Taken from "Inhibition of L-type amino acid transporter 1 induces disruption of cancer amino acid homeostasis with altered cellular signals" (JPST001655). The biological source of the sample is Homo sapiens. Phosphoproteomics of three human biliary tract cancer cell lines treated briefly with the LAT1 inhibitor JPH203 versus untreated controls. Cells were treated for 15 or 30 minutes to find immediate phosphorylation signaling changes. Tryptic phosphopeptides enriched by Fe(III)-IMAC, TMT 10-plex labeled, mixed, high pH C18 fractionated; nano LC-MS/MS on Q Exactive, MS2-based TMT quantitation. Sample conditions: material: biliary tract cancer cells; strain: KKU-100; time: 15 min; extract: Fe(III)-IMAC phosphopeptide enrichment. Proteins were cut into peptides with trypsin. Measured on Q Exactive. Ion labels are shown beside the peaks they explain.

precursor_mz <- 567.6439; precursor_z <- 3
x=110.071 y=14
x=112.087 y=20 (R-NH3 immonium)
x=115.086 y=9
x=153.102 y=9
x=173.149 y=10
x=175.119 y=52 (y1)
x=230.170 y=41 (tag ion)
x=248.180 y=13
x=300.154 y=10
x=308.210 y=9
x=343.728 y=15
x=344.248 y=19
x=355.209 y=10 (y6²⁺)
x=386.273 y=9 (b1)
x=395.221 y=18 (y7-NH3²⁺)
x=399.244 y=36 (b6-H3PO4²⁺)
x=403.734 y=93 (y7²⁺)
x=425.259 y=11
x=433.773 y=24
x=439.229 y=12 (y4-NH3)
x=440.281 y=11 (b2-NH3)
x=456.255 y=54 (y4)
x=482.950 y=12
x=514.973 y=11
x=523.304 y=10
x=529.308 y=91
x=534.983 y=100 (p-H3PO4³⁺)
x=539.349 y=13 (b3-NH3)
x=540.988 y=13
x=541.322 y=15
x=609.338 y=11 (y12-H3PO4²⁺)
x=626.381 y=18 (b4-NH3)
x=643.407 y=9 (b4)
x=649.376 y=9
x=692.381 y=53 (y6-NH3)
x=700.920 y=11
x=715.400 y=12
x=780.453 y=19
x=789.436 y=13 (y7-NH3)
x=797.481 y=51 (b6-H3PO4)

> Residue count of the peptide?
A total of 13 residues.

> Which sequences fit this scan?
[TMT6plex]-RAVSAT[Phospho]PPRPPSR, 0.99

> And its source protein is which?
Dual E2 ubiquitin-conjugating enzyme/E3 ubiquitin-protein ligase BIRC6 (BIRC6, Q9NR09), residues 3926 to 3938.

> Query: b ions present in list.
b1 and b4.

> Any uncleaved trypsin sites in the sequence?
1, namely after R1.